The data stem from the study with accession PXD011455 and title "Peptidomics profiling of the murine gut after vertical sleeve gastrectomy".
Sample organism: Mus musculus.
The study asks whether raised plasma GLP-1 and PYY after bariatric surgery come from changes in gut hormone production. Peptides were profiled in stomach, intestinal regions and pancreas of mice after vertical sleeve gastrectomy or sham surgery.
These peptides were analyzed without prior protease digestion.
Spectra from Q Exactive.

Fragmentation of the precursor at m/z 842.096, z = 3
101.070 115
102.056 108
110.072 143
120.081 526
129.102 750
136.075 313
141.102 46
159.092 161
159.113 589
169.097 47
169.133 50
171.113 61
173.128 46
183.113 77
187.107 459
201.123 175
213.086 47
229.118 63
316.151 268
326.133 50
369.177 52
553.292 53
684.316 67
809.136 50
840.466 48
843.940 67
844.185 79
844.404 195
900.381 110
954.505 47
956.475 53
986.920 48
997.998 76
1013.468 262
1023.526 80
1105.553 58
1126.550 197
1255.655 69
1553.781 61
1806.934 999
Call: SVEVDSTPGVDLAKILSEMRSQY
Probability correct: 90%
Runners-up: none in contention
Explained intensity: 62%
Bonds covered: 10 of 22
Protein: Keratin, type I cytoskeletal 19 (Krt19, P19001)
Protein's organism: Mus musculus
Neutral mass: 2523.266 Da
Order not fixed by the main ion series: S1-V2, V4-D5, P8-V10, D11-K14, S17-E18, M19-Y23
Labelled peaks: 101.07: imm(Q); 102.06: imm(E); 136.08: imm(Y); 159.11: a2; 169.10: b2-H2O; 173.13: int LS-CO; 183.11: int LS-H2O; 187.11: b2; 201.12: int LS; 229.12: int VE; 316.15: b3; 369.18: int PGVD; 553.29: int PGVDLA; 684.32: y5; 900.38: y7; 954.51: y17++; 998.00: y18++; 1013.47: y8; 1126.55: y9; 1553.78: y13; 1806.93: y16